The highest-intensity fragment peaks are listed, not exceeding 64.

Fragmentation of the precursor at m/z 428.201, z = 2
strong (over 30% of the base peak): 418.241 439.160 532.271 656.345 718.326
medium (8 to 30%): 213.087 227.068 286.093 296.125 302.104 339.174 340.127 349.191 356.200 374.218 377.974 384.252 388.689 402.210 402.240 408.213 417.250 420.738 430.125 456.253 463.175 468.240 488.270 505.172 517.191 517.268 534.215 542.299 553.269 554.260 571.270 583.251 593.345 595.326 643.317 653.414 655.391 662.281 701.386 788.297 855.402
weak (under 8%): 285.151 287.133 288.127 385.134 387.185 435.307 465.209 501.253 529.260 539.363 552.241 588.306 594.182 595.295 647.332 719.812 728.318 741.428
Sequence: HGEDLER, probability 90%
Matched intensity: 24%
From protein: 4-hydroxyphenylpyruvate dioxygenase (CCNA_02616, A0A0H3CB33)
Residues: 282-288
Precursor neutral mass: 854.387 Da
Termini: one end was not made by the enzyme
Residues the ladder does not order: G2-E3, E6-R7
Fragment annotation: y3 = 417.250, y4 = 532.271, y6 = 718.326, b4 = 439.160, b5 = 552.241, y2-NH3 = 287.133, y5-H2O = 643.317

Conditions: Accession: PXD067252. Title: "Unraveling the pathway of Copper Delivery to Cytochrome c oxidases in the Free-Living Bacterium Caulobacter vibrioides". Organism: Caulobacter vibrioides NA1000. Recorded for this sample: strain: NA1000; material: whole cells. The digest was prepared with trypsin. The peptides were measured on timsTOF Pro.